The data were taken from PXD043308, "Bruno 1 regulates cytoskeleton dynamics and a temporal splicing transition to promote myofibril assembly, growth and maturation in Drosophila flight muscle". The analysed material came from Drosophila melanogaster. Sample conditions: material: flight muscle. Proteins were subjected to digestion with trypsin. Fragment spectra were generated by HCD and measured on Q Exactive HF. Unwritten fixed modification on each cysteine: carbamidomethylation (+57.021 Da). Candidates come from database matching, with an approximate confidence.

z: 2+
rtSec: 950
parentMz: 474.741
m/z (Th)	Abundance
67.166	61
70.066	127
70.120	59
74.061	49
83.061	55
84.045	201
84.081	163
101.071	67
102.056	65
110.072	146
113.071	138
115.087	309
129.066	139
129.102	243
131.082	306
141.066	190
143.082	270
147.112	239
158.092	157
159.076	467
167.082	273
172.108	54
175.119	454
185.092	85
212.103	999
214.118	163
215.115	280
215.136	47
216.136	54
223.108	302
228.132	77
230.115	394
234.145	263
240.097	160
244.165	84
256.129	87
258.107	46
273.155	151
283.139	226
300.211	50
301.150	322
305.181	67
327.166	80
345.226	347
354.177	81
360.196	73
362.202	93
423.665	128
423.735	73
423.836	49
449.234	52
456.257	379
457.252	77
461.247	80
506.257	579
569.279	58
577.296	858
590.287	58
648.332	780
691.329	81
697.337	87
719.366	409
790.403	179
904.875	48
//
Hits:
1. ASAAAAGSGASK (99%)
PTMs: none
Formula: C37H65N13O16
Calculated mass: 947.4672 Da
Intensity explained: 63%
Order taken from the database: A1-S2
Annotated peaks: 84.081 imm(K-NH3) | 101.071 internal AG-CO | 115.087 internal AA-CO | 129.066 internal AG | 129.102 y1-H2O+ | 131.082 a2+ | 141.066 b2-H2O+ | 143.082 internal AA | 147.112 y1+ | 159.076 b2+ | 212.103 b3-H2O+ | 214.118 internal AAA | 216.136 y2-H2O+ | 230.115 b3+ | 234.145 y2+ | 273.155 a4+ | 283.139 b4-H2O+ | 301.150 b4+ | 305.181 y3+ | 354.177 b5-H2O+ | 362.202 y4+ | 449.234 y5+ | 506.257 y6+ | 577.296 y7+ | 648.332 y8+ | 719.366 y9+ | 790.403 y10+